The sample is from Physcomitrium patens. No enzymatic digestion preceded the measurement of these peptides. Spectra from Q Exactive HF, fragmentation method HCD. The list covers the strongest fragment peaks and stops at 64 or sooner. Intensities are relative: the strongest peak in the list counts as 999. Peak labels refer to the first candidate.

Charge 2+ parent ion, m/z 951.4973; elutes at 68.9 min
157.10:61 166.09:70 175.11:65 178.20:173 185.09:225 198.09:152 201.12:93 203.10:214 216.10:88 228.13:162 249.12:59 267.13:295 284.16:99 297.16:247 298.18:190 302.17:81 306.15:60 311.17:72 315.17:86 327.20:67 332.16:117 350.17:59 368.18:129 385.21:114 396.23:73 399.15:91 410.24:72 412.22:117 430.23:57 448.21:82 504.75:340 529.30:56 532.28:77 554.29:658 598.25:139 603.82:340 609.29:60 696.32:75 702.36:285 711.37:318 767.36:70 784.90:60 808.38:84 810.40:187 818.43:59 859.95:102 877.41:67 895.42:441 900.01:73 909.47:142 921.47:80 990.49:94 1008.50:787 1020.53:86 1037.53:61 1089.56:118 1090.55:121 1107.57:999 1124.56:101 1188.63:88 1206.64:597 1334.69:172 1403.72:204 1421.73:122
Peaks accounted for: 166.09: y1 +F, 267.13: y2 +T, 368.18: y3 +T, 185.09: b2 +SP, 298.18: b3 +L, 696.32: b7, 767.36: b8 +A, 895.42: b9 +Q, 1008.50: b10 +I, 1107.57: b11 +V, 1206.64: b12 +V, 1334.69: b13 +Q, 1421.73: b14 +S, 249.12: y2-H2O, 350.17: y3-H2O, 877.41: b9-H2O, 990.49: b10-H2O, 1089.56: b11-H2O, 1188.63: b12-H2O, 1403.72: b14-H2O, 157.10: a2, 175.11: int(TT-CO), 198.09: int(QS-H2O), 201.12: int(SL), 203.10: int(TT), 216.10: int(QS), 228.13: int(VQ), 284.16: int(SLT-H2O), 297.16: int(VQS-H2O), 302.17: int(SLT), 315.17: int(VQS), 327.20: int(VVQ), 399.15: int(PDAD), 430.23: int(QSLT), 598.25: int(PDADAQ), 609.29: int(PLPDAD), 1090.55: b11-H2O 13C
Suggested sequence: SPLPDADAQIVVQSLTTF
Confidence in the match: 98%
Molecular formula: C85H136N20O29; Calculated mass: 1900.9782 Da; Backbone bonds with an ion: 13 of 17; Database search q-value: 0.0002; Protein's organism: Physcomitrium patens; Measured neutral mass: 1900.980 Da